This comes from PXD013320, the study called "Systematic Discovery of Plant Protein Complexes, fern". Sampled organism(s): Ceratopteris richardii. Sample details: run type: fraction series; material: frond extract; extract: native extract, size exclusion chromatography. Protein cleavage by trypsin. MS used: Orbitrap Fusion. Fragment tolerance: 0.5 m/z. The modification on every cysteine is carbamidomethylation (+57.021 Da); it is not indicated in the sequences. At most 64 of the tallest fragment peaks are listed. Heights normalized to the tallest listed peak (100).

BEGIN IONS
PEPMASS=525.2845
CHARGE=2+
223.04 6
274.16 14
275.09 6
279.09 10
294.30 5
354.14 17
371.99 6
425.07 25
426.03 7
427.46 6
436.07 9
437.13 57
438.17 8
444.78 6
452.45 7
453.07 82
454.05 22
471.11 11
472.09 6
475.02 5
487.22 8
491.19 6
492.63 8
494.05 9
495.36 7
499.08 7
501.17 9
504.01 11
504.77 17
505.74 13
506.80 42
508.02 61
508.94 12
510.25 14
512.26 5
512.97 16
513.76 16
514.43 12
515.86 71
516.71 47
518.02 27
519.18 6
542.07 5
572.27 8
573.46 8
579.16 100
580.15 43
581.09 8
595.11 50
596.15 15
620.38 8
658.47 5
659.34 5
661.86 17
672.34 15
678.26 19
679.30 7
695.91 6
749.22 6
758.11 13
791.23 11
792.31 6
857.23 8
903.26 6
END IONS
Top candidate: EELVAAYVR 99%
PTMs: none
Calculated mass: 1048.5553 Da
Mass error: -0.8 ppm
Explained intensity: 58%
Cleavages seen: 6 of 8
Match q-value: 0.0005
Organism: Ceratopteris richardii
Peak identities: 274.16 [y(2)], 354.14 [b(3)-H2O], 371.99 [b(3)], 437.13 [y(3)], 438.17 [y(3) isotope], 453.07 [b(4)-H2O], 454.05 [b(4)-H2O isotope], 471.11 [b(4)], 491.19 [y(4)-NH3], 508.02 [y(4)], 508.94 [y(4) isotope], 515.86 [precursor-H2O^2+], 542.07 [b(5)], 579.16 [y(5)], 580.15 [y(5) isotope], 595.11 [b(6)-H2O], 596.15 [b(6)-H2O isotope], 678.26 [y(6)], 679.30 [y(6) isotope], 758.11 [b(7)-H2O], 791.23 [y(7)], 792.31 [y(7) isotope], 857.23 [b(8)-H2O]